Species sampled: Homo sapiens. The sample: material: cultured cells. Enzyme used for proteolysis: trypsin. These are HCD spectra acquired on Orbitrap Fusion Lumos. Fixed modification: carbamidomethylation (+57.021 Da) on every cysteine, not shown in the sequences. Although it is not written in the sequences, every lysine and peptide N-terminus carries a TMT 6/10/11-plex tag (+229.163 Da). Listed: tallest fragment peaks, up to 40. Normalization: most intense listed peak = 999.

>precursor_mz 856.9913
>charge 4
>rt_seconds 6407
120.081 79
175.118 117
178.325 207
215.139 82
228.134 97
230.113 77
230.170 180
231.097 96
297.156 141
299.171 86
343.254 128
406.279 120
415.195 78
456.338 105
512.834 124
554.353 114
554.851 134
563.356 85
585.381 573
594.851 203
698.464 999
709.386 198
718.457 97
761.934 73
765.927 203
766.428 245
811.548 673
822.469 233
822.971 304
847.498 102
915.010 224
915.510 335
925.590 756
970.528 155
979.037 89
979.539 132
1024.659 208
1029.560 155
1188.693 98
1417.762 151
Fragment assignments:
y1	175.118
y3	718.457
y4	847.498
y7	1188.693
y7^2	594.851
y9	1417.762
y9^2	709.386
y10^2	765.927
y11^2	822.469
y13^2	915.010
y14^2	979.037
y15^2	1029.560
b1	343.254
b2	456.338
b3	585.381
b4	698.464
b5	811.548
b6	925.590
b7	1024.659
y14-17^2	970.528
int LT	215.139
int LN	228.134
int TQ	230.113
int TE	231.097
int NAL	299.171
int VEW	415.195
cleaved tag	230.170
y10^2 iso1	766.428
y11^2 iso1	822.971
y13^2 iso1	915.510
y14^2 iso1	979.539
Ranked matches: {"IIELLNVTELTQNALINDELVEWKR": "confident"}
Modified residues: only the fixed ones; Explained intensity: 87%; Bond coverage: 17 of 24; Neutral mass: 3423.936 Da; Order not shown by the fragments: T8-L10, N13-A14, N17-D18, E19-V21, W23-K24